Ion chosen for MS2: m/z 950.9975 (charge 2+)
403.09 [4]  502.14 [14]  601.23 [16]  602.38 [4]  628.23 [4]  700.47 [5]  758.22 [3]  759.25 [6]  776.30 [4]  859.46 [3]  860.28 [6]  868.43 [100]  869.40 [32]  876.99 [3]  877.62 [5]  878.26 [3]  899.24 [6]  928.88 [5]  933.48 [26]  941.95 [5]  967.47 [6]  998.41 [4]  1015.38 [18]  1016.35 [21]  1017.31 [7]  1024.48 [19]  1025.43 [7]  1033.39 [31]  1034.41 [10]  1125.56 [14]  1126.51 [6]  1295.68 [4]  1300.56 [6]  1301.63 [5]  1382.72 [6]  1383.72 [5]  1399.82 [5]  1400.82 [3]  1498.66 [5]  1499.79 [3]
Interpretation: QFQDSGLTGVPAVVVNNR
Confidence: 0.99
Mods: none
Formula: C82H133N25O27
Calculated monoisotopic mass: 1899.9803 Da
Error: +0.1 ppm
From protein: Thiol:disulfide interchange protein DsbA (dsbA, P32557)
Taxon: Vibrio cholerae
Order taken from the database: Q1-D4, G6-L7, P11-A12, N16-R18
Peak assignments:
| m/z | ion |
|---|---|
| 403.09 | y3 |
| 502.14 | y4 or b4-17 |
| 601.23 | y5 |
| 602.38 | y5+i |
| 700.47 | y6 |
| 758.22 | b7-18 |
| 759.25 | b7-17 |
| 776.30 | b7 |
| 860.28 | b8-17 |
| 868.43 | y8 |
| 869.40 | y8+i |
| 941.95 | p-18(2+) |
| 967.47 | y9 |
| 1015.38 | b10-18 |
| 1016.35 | b10-17 |
| 1017.31 | b10-17+i |
| 1024.48 | y10 |
| 1025.43 | y10+i |
| 1033.39 | b10 |
| 1034.41 | b10+i |
| 1125.56 | y11 |
| 1126.51 | y11+i |
| 1295.68 | y13 |
| 1300.56 | b13 |
| 1301.63 | b13+i |
| 1382.72 | y14 |
| 1383.72 | y14+i |
| 1399.82 | b14 |
| 1400.82 | b14+i |
| 1498.66 | b15 |
| 1499.79 | b15+i |

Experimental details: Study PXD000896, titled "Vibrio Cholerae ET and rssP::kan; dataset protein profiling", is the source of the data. organism=Vibrio cholerae. Digestion protease: trypsin. Measured on LTQ Orbitrap Velos. Fragment tolerance: 0.5 m/z.